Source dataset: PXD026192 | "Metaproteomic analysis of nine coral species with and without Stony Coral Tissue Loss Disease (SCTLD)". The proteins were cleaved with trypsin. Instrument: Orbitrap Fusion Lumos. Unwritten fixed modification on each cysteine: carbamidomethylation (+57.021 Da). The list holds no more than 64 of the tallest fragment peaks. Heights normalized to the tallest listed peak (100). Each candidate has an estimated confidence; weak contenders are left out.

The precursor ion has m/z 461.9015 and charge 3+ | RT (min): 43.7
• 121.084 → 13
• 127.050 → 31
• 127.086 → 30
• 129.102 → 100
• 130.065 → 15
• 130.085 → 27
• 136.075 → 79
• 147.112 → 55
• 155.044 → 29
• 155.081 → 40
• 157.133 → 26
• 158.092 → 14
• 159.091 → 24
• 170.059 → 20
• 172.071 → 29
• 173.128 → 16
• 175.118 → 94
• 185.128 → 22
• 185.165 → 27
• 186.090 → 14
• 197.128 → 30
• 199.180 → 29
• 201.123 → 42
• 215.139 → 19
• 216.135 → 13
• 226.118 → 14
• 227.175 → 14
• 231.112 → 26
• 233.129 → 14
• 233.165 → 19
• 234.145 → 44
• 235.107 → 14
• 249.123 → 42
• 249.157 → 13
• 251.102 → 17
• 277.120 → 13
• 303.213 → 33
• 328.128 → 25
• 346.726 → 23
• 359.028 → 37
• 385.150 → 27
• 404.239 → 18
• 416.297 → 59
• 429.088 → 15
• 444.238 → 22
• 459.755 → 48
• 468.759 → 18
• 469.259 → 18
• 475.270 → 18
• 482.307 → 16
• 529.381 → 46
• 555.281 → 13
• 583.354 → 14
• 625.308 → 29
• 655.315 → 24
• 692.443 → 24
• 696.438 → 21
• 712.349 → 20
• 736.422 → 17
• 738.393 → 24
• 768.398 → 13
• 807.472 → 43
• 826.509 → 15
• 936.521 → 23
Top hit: GNEFEDYLLKR
How sure: 99%
Lower-ranked matches: n/a
Modified residues: none
Formula: C62H94N16O20
Calculated monoisotopic mass: 1382.6830 Da
Precursor mass error: -0.3 ppm
Explained intensity: 34%
Backbone bonds with an ion: 8 of 10
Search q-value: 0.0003
Ion assignments: y1 (175.118), y2 (303.213), y3 (416.297), y4 (529.381), y5 (692.443), y5^2 (346.726), y6 (807.472), y6^2 (404.239), y7 (936.521), y7^2 (468.759), b2 (172.071), y1-17 (158.092), y7-18^2 (459.755), b2-17 (155.044), Y immonium (136.075), y7^2 iso1 (469.259)